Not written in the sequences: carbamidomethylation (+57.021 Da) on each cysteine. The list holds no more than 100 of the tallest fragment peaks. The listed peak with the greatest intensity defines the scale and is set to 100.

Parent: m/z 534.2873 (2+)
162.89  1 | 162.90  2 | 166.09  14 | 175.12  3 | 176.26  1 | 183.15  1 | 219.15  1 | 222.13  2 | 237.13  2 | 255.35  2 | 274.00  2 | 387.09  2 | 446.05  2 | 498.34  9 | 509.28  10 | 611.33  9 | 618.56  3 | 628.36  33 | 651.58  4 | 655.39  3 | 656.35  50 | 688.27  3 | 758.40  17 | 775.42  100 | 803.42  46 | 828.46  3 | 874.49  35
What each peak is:
166.09 y1+ +F
509.28 b5+
656.35 b6+ +F
803.42 b7+ +F
237.13 b2-NH3+
628.36 a6+
775.42 a7+
Possible identities:
1. RPPSAFFVF 98%
Modified residues: none
Molecular formula: C54H74N12O11
Calculated mass: 1066.5600 Da
Precursor neutral mass: 1066.560 Da
Stretches of unproven order: R1-A5

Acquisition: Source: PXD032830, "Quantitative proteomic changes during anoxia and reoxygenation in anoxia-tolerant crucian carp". Recorded for this sample: organism: Carassius carassius. Proteolysis: trypsin. The measurements were made on Q Exactive.